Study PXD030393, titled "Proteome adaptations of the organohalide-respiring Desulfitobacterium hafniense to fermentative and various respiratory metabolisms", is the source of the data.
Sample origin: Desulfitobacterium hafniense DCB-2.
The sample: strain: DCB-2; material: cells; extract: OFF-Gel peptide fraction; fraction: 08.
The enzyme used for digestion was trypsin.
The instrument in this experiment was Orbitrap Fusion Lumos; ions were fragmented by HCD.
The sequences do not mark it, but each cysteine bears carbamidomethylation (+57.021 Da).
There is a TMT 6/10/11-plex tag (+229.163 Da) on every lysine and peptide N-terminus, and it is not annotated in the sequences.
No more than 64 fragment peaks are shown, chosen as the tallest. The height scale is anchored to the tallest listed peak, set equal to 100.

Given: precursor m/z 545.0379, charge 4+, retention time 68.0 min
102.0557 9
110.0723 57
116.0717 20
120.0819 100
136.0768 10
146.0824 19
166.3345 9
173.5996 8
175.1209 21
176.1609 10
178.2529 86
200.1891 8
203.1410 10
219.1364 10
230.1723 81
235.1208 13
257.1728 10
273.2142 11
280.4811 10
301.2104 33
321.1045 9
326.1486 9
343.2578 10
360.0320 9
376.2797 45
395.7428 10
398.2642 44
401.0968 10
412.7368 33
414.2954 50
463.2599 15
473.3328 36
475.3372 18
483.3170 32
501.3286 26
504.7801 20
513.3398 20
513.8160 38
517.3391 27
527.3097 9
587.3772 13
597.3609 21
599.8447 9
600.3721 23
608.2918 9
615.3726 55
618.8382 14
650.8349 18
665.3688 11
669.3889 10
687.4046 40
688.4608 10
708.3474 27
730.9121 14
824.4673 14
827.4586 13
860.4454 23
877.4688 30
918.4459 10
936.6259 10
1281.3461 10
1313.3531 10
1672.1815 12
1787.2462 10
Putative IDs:
1) ALSNFDVEM[Oxidation]THSSHK, 99%
Modified residues: oxidation on M9
Calculated monoisotopic mass: 2176.0988 Da
Backbone bonds with an ion: 12 of 14
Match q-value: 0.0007
Source protein: Methyl-accepting chemotaxis sensory transducer (Dhaf_2177, B8FSK0)
Position in protein: 68-82
Taxon: Desulfitobacterium hafniense
Cleavage: one end was not made by the enzyme
Assigned peaks: 102.0557 [immonium E], 110.0723 [immonium H], 120.0819 [immonium F], 230.1723 [whole tag], 257.1728 [y2++], 273.2142 [a1+], 301.2104 [b1+], 326.1486 [int THS], 376.2797 [y1+], 412.7368 [y5++], 414.2954 [b2+], 463.2599 [y6++], 473.3328 [a3+], 483.3170 [b3-H2O+], 501.3286 [b3+], 513.3398 [y2+], 587.3772 [a4+], 597.3609 [b4-H2O+], 600.3721 [y3+], 615.3726 [b4+], 618.8382 [y9-CH4SO++], 650.8349 [y9++], 669.3889 [y4-H2O+], 687.4046 [y4+], 708.3474 [y10++], 824.4673 [y5+], 860.4454 [b6-NH3+], 877.4688 [b6+]